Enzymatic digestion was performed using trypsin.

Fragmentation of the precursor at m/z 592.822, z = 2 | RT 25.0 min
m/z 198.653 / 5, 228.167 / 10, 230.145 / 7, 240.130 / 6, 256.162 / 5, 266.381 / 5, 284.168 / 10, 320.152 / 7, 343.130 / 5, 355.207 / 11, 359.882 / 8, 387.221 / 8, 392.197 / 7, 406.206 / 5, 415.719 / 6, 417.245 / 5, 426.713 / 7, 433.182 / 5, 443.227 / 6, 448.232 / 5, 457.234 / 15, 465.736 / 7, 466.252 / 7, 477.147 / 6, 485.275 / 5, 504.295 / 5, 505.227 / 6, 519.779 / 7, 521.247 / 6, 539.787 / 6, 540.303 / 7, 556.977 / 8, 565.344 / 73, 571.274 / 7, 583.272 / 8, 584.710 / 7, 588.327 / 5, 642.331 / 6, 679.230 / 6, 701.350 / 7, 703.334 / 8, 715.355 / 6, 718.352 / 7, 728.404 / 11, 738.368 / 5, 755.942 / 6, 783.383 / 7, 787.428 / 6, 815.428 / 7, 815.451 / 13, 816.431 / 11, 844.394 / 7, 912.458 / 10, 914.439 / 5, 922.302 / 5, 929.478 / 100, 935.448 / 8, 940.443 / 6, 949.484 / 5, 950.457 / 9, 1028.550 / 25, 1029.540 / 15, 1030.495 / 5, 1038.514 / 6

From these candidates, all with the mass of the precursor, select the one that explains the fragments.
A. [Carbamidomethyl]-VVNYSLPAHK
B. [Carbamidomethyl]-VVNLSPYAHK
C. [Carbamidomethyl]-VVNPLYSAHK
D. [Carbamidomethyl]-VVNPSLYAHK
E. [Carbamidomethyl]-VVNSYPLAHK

Option E.

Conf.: 0.85
Fragment matches:
929.478 y8
565.344 y5
1028.550 y9
457.234 b4
815.451 y7
355.207 y3
728.404 y6
912.458 y8-17
284.168 y2
228.167 a2
519.779 b9(2+)
1038.514 b9
256.162 b2